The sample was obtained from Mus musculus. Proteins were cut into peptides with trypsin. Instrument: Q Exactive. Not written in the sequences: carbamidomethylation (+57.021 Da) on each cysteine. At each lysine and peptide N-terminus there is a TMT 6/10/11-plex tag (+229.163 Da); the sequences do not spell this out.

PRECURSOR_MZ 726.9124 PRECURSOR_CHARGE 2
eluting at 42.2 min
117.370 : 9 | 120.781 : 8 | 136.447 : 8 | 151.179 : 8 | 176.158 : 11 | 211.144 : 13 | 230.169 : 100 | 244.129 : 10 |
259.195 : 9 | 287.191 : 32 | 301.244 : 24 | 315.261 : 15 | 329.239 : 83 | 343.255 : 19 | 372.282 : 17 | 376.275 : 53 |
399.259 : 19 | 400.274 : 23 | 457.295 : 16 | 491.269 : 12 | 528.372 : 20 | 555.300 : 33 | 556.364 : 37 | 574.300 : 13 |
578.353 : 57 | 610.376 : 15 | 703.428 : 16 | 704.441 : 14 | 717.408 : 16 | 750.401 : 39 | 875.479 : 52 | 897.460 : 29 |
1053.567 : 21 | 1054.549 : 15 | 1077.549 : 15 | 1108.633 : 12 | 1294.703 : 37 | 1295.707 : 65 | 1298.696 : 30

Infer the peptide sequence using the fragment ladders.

The precursor ion (m/z 726.9124, charge 2+) has a neutral mass of 1451.810 Da.

Here is the y series, read from the C-terminus and starting from water plus a proton (19.018):
y1 376.275: +357.257 = K(+229.16)
y3 578.353: +202.078 = possibly A + M, or D + S, or T + T (order not shown)
y5 750.401: +172.048 = possibly D + G (order not shown)
y6 897.460: +147.059 = F
y(n) 1053.567: +156.107 = possibly R, or G + V (order not shown)
MH+ exceeds the last y ion by 399.25, corresponding to possibly A + V, or G + L/I, after taking off the terminal +229.16 (order not shown)

b ladder as read from the N-terminus, with a proton (1.007) as the base:
b1 287.191: +286.184 = G with the terminal +229.16
b2 400.274: +113.083 = L/I
b3 457.295: +57.021 = G
b4 556.364: +99.069 = V
b5 703.428: +147.064 = F
b7 875.479: +172.051 = possibly D + G (order not shown)
b9 1077.549: +202.070 = possibly A + M, or D + S (order not shown)
Beyond the last b ion, up to the whole peptide (MH+, less water): 357.26 = K(+229.16)

These steps get as far as GLGVF{172.051}{202.070}K, leaving the gaps open. Each L may be isoleucine.

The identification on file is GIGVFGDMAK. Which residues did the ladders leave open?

Gap 172.051 -> GD (172.048)
Gap 202.070 -> MA (202.078)
Whole peptide: calculated 1451.821 Da, measured 1451.810.

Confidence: 99%
Identified fragments:
  230.169 cleaved tag
  259.195 a1
  287.191 b1
  372.282 a2
  376.275 y1
  400.274 b2
  457.295 b3
  528.372 a4
  556.364 b4
  578.353 y3
  703.428 b5
  750.401 y5
  875.479 b7
  897.460 y6
  1053.567 y8
  1077.549 b9